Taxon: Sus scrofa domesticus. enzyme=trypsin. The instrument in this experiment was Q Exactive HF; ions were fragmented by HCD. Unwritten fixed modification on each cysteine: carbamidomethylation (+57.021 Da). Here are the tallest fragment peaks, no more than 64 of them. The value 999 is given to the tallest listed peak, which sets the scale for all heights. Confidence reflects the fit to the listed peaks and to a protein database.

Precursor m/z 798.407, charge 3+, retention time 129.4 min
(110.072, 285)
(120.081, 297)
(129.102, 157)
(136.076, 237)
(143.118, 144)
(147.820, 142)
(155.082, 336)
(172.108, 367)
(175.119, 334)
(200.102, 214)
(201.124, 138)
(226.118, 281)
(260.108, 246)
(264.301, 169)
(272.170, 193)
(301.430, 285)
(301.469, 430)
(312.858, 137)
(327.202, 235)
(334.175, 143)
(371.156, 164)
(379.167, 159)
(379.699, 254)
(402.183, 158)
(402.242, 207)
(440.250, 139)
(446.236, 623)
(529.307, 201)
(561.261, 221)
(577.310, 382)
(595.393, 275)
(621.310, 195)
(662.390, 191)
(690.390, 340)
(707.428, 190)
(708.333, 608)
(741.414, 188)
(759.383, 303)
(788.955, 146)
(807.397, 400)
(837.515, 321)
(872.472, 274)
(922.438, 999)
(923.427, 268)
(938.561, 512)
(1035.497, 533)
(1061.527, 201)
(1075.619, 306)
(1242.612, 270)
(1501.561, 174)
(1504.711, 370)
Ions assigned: 175.12 -> y1, 446.24 -> y4, 561.26 -> y5, 708.33 -> y6, 807.40 -> y7, 922.44 -> y8, 1035.50 -> y9, 1504.71 -> y14, 200.10 -> b2, 759.38 -> b7-17, 379.70 -> b7-18^2+, 872.47 -> b8-17, 1242.61 -> b12-17, 621.31 -> b12-18^2+, 172.11 -> a2, 226.12 -> internal PQ, 371.16 -> internal PSGE, 440.25 -> internal PQTI, 577.31 -> internal PQTIH, 690.39 -> internal PQTIHL, 110.07 -> imm H, 120.08 -> imm F
Sequence: QAPQTIHLPSGEVLDVFDAAER
Reliability: 0.90
Modified residues: none
Formula: C105H165N29O35
Theoretical neutral mass: 2392.2023 Da
Matched intensity: 55%
Bond coverage: 9 of 21
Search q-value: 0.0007
Organism: Sus scrofa
Precursor neutral mass: 2392.199 Da
Residues whose order the peaks leave open: Q1-A2, P3-L8, P9-V13, A19-E21